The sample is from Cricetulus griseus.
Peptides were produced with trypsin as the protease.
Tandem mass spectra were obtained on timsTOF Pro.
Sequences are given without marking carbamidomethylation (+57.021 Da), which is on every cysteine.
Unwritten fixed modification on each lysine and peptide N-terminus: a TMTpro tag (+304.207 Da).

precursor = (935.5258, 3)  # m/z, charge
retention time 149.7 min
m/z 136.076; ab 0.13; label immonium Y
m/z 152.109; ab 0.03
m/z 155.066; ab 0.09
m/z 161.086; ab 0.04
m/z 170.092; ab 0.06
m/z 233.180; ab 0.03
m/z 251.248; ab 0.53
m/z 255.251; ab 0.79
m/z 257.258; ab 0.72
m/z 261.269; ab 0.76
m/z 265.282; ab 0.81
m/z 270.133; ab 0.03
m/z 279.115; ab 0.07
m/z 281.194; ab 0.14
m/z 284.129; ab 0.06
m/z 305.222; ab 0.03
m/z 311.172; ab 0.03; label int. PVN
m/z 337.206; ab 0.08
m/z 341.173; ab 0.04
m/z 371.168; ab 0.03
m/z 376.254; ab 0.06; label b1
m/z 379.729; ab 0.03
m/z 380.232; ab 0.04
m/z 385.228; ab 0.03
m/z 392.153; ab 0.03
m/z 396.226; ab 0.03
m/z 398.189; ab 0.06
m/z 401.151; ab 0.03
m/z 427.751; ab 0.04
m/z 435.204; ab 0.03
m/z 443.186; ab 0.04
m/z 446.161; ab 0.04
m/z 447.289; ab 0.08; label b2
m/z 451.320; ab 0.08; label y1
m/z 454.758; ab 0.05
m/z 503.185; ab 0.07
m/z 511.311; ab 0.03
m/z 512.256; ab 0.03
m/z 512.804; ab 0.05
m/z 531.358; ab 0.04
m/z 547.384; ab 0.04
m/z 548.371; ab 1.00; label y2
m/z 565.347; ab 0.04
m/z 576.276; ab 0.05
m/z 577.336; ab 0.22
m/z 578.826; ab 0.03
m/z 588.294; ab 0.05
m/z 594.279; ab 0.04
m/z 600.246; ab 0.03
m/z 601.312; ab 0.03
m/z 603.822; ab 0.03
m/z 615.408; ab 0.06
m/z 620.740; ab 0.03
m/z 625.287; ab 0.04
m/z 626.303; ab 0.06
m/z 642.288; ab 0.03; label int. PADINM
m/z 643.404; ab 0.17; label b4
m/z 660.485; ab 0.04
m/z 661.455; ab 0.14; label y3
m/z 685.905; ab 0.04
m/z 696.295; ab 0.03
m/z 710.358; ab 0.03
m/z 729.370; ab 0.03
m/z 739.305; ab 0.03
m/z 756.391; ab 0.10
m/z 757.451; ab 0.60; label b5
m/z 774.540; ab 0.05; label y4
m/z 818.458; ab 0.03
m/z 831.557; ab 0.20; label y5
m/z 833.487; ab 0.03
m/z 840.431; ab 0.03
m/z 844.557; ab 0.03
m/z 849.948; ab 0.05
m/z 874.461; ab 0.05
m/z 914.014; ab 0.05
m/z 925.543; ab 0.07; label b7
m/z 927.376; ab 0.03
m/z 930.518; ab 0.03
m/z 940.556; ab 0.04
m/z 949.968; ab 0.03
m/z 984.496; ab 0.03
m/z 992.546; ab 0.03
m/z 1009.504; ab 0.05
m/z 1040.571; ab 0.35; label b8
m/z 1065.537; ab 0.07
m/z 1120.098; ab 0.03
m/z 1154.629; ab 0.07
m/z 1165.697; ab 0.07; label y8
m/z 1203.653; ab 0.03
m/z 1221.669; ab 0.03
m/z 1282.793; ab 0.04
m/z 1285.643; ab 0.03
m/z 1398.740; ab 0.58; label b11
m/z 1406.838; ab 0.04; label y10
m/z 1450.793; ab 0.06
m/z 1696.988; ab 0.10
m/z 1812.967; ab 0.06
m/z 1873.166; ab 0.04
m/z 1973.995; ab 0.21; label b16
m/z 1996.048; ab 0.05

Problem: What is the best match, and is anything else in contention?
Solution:
1. AAPVNPADINMIQGNYGLLPK 99%

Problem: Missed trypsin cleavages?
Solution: Missed cleavages: none.

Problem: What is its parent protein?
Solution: Enoyl-[acyl-carrier-protein] reductase, mitochondrial (Mecr, G3H1X7), residues 79 to 99.

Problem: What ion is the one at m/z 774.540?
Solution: At m/z 774.540: y4, corresponding to the last 4 residues (LLPK), charge 1+.

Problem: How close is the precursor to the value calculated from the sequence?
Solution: Calc. m/z 935.5257, error +0.1 ppm.